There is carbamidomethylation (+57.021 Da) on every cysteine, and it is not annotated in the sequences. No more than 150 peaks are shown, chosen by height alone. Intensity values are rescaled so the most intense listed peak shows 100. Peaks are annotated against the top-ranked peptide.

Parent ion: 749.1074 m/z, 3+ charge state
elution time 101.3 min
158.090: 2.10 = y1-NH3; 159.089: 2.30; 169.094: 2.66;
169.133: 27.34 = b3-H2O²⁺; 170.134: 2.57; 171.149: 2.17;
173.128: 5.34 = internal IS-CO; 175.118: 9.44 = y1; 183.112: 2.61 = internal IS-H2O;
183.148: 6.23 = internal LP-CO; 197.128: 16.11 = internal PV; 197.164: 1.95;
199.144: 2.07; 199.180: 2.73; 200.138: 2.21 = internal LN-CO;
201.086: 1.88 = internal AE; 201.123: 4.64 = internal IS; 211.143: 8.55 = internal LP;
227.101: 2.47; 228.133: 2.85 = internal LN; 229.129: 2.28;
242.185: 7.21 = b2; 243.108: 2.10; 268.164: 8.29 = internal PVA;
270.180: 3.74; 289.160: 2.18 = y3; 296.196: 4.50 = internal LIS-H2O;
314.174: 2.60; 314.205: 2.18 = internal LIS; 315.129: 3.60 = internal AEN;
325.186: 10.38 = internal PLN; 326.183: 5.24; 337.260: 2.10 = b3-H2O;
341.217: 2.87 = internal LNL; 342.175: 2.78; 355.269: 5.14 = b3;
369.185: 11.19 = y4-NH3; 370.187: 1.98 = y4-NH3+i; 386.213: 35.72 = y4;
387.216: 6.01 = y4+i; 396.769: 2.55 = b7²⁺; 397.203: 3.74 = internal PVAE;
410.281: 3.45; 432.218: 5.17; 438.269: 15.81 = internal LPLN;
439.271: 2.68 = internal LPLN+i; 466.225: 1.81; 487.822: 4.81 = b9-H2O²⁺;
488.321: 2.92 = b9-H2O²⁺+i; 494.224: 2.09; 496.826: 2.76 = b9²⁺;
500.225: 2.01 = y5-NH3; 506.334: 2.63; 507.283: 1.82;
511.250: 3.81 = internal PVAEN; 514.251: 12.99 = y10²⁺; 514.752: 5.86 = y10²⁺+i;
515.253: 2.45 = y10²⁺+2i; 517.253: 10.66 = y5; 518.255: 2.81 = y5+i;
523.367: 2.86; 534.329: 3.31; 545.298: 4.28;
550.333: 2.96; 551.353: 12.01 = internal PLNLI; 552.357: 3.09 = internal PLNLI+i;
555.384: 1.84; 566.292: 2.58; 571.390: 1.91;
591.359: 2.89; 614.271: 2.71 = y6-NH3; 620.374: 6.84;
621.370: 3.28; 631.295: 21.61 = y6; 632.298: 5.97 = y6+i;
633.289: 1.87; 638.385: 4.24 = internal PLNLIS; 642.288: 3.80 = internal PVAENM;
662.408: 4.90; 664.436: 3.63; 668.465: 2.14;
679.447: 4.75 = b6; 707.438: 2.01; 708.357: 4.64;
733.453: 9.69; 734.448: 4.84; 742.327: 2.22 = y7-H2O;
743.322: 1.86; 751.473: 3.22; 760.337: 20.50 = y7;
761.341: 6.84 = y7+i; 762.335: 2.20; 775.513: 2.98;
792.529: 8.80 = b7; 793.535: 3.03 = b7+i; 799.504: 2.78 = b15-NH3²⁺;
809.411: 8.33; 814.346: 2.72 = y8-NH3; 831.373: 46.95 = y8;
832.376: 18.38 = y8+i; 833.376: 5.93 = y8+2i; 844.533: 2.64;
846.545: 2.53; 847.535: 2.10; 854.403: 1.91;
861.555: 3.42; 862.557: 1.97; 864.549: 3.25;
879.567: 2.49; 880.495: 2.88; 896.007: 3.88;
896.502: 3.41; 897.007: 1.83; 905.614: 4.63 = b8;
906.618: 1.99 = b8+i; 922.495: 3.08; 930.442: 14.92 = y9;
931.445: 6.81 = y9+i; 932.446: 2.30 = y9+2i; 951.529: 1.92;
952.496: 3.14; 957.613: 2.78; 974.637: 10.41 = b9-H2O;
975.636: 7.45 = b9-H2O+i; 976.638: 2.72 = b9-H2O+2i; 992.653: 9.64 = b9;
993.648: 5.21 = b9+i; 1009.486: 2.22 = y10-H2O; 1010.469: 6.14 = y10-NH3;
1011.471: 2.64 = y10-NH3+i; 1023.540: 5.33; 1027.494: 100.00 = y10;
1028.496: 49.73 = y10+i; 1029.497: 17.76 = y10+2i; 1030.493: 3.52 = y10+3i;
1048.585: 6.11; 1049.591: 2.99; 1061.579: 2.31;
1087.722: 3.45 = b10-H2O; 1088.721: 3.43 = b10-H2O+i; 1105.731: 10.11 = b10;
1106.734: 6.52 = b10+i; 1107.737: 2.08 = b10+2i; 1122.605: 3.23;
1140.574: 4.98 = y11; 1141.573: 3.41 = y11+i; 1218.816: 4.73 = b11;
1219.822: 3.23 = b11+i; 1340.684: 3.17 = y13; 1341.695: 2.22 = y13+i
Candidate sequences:
1. LKLPLNLISILPVAENMPGGR | very strong
Modifications: none; Elemental formula: C102H177N27O27S; Monoisotopic mass: 2244.3028 Da; Matched intensity: 78%; Cleavages seen: 16 of 20; Protein match: Probable cytosol aminopeptidase (pepA, A0A0K2G6Y2); Protein's organism: Nitrospira moscoviensis; Order not fixed by the main ion series: L1-K2, P4-N6

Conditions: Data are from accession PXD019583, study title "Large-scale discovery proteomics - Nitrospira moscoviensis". In terms of species, the sample is from Nitrospira moscoviensis. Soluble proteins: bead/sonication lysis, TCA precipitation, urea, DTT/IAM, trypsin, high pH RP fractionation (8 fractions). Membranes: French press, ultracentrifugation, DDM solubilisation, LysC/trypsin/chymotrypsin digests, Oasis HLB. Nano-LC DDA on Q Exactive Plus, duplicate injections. Recorded for this sample: run type: fraction series; strain: M-1; genome: NZ_CP011801.1; material: cells; medium: NOB mineral salts medium with nitrite; setting: membrane bioreactor, steady state; extract: soluble protein fraction, high pH reversed-phase fractionated; fraction: high pH fraction 8. Proteins were subjected to digestion with trypsin.